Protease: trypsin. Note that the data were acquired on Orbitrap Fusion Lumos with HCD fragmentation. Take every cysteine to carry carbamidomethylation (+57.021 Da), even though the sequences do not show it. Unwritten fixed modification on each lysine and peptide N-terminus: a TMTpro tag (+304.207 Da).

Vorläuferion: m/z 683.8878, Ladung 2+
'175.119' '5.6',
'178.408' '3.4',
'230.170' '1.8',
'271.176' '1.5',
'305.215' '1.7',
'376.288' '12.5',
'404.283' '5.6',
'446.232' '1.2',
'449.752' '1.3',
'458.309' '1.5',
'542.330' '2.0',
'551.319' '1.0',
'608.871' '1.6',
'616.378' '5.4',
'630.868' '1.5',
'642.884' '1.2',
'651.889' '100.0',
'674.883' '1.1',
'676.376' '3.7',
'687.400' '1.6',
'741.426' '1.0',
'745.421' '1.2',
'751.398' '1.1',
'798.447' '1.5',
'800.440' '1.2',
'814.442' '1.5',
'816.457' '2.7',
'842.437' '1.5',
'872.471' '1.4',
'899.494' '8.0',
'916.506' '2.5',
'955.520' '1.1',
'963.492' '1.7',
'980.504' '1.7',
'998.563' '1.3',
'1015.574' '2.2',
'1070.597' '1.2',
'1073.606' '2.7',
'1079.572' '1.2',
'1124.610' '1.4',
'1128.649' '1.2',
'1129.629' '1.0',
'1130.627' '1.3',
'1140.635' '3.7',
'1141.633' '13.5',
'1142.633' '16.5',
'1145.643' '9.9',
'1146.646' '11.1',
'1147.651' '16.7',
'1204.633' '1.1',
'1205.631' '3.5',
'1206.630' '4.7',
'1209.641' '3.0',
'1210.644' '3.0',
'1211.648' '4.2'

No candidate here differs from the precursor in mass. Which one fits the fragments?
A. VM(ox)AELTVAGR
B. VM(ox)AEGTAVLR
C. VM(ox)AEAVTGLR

VM(ox)AEGTAVLR, option B. b and y ions with a match: 8 for A, 11 for B and 9 for C.

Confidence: 0.99
Fragment annotation: 175.119 y1, 271.176 y2-NH3, 305.215 intact tag, 376.288 a1, 404.283 b1, 458.309 y4, 542.330 y5-NH3, 551.319 b2, 616.378 y6, 651.889 parent-CH4SO 2+, 674.883 parent-H2O 2+, 687.400 b4-CH4SO, 745.421 y7, 751.398 b4, 798.447 y8-H2O, 816.457 y8, 899.494 y9-CH4SO, 916.506 b7-CH4SO, 963.492 y9, 980.504 b7, 1015.574 b8-CH4SO, 1079.572 b8